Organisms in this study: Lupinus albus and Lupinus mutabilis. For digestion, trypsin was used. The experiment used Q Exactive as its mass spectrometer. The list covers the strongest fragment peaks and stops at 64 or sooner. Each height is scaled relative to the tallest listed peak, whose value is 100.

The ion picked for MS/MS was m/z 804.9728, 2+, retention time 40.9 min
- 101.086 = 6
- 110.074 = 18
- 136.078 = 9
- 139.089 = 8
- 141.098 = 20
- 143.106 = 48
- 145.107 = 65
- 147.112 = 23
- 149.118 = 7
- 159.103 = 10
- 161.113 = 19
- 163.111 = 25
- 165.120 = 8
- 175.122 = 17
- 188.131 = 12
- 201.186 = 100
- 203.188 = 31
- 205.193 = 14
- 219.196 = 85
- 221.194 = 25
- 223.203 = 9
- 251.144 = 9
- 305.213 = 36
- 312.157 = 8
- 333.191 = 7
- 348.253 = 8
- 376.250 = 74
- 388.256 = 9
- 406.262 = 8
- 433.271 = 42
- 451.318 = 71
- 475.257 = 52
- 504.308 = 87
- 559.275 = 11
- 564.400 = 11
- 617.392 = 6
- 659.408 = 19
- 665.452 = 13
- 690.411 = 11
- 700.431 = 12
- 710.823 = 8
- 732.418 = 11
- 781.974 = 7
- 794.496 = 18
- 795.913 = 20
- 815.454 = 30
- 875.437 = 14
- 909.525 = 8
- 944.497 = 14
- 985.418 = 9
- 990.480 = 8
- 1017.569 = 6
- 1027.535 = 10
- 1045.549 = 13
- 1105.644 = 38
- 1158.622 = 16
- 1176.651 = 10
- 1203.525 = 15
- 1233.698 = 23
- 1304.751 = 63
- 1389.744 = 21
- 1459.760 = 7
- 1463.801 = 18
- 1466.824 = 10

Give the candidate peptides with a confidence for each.
(+304.21)-AGAPVDQ(+0.98)TIK(+304.21), probability 0.99

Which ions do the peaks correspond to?
504.308 [b3], 376.250 [b1], 451.318 [y1], 433.271 [b2], 1105.644 [y7], 305.213 [cleaved tag], 815.454 [b6], 1233.698 [y9], 794.496 [y4], 1158.622 [b9], 944.497 [b7], 665.452 [y3], 1045.549 [b8], 700.431 [b5], 564.400 [y2], 1027.535 [b8-18], 312.157 [int PVD], 909.525 [y5], 348.253 [a1]

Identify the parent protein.
6-phosphogluconate dehydrogenase, decarboxylating (Lalb_Chr10g0092511, A0A6A4PTJ6, Lupinus albus), residues 83 to 92; it is shared, with other genes numbering 3.

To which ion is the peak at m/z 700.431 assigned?
The peak at m/z 700.431 is the ion b5, which here means the first 5 residues (AGAPV), charge 1+.

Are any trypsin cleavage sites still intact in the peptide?
No.

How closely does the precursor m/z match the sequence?
The theoretical m/z is 804.9745, which gives an error of -2.1 ppm.